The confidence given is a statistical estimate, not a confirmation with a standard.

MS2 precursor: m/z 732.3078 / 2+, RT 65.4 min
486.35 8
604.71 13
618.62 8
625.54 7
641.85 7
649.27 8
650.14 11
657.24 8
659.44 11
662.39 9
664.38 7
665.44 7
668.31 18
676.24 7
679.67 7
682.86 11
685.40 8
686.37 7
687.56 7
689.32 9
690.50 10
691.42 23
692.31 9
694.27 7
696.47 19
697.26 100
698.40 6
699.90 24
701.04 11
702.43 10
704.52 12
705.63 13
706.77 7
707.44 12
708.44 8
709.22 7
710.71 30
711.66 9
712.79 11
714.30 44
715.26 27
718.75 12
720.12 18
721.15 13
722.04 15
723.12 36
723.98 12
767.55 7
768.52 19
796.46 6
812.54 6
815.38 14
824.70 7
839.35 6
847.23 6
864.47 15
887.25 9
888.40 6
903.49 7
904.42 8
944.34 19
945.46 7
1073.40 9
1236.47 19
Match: INYEEFC[+57.0215]AMMR
P(correct): 0.90
PTMs: carbamidomethylation on C7
Calculated mass: 1462.6043 Da
Error: -2.2 ppm
Share of listed intensity explained: 16%
Backbone bonds with an ion: 5 of 10
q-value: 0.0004
Observed mass: 1462.601 Da
Order taken from the database: I1-N2, C7-R11
Assigned peaks:
- 649.27: b5+
- 668.31: y5+
- 723.12: precursor-H2O++
- 796.46: b6+
- 815.38: y6+
- 944.34: y7+
- 945.46: y7+ iso1
- 1073.40: y8+
- 1236.47: y9+

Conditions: Only two runs are present: one labelled as a control and one labelled 'PDSSalt', probably a salt treatment or a different sample type. Cleavage enzyme: trypsin. Fragmentation was carried out by CID. Fragment masses are of low resolution, good to about 0.5 m/z.